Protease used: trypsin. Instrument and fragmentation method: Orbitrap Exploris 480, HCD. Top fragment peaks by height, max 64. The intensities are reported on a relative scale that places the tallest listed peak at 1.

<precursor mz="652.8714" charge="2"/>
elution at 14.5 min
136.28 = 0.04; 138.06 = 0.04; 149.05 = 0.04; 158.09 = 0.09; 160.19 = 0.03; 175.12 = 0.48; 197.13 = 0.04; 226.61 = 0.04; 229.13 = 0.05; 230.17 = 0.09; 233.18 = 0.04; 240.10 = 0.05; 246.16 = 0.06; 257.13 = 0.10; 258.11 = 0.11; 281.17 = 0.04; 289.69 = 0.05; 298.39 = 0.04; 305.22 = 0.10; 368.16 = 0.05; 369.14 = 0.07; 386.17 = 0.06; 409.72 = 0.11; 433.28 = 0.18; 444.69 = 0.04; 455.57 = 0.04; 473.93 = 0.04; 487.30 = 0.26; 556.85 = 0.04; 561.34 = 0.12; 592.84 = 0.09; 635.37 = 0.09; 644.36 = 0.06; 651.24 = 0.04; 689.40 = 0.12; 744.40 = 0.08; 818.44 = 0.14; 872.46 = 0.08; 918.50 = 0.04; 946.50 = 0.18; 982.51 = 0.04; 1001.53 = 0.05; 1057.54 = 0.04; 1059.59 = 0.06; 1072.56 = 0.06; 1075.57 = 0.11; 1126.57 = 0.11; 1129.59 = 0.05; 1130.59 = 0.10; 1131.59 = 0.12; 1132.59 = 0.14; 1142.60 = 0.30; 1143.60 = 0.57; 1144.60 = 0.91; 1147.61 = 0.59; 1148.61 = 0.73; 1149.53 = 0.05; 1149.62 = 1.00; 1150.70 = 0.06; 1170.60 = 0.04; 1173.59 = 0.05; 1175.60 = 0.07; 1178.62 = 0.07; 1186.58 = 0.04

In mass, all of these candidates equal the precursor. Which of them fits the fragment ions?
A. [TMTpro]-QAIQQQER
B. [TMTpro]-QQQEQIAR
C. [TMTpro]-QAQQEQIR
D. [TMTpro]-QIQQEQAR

Answer: B

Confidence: 0.99
Peak labels: 175.12 is y1 +R, 246.16 is y2 +A, 487.30 is y4 +QI, 744.40 is y6 +QE, 872.46 is y7 +Q, 433.28 is b1 +[TMTpro]-Q, 561.34 is b2 +Q, 689.40 is b3 +Q, 818.44 is b4 +E, 946.50 is b5 +Q, 1059.59 is b6 +I, 158.09 is y1-NH3, 229.13 is y2-NH3, 918.50 is a5, 644.36 is prec-NH3(2+), 368.16 is int(QQE-H2O), 386.17 is int(QQE), 305.22 is intact tag